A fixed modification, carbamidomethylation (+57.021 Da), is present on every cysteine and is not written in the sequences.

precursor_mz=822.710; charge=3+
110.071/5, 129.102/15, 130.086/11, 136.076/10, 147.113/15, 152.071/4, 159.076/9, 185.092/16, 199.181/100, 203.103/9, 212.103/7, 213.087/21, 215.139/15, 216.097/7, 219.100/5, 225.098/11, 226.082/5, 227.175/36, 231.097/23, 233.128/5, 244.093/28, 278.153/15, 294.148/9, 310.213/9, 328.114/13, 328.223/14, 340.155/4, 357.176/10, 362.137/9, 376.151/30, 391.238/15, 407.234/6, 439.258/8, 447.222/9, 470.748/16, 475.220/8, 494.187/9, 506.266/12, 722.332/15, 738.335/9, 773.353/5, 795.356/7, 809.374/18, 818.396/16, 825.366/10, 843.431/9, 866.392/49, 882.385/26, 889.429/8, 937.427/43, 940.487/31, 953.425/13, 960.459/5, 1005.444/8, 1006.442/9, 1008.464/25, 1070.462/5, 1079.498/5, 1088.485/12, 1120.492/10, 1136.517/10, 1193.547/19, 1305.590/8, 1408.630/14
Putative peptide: LLTEM(ox)VMSHSQGGAAAGSSEDLMK
Posterior probability: 80%
Other candidates: LLTEMVM(ox)SHSQGGAAAGSSEDLMK (5%)
The site of the modification is ambiguous.
Source protein: ADP-ribosylation factor-binding protein GGA1 (GGA1, Q9UJY5) | Protein's organism: Homo sapiens | Neutral mass: 2465.108 Da
Fragment annotation (first sequence):
199.181  a2
866.392  y8
937.427  y9
227.175  b2
376.151  internal EM(ox)V
882.385  y18 2+
1008.464  y10
231.097  internal TE
213.087  internal TE-H2O
1193.547  y13
809.374  y7
215.139  internal LT
129.102  y1-H2O
391.238  y3
278.153  y2
147.113  y1
722.332  y6
1408.630  y15
328.223  b3
1088.485  y22-CH4SO 2+
506.266  y4
130.086  y1-NH3
225.098  internal SH
1120.492  y22 2+
1136.517  y12
310.213  b3-H2O
203.103  internal TE-CO
1005.444  y20 2+
439.258  b4-H2O
216.097  internal SQ
110.071  imm(H)
1079.498  y11
773.353  y16 2+

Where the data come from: Organism(s): Homo sapiens. Protease used: trypsin. The data were collected using HCD fragmentation.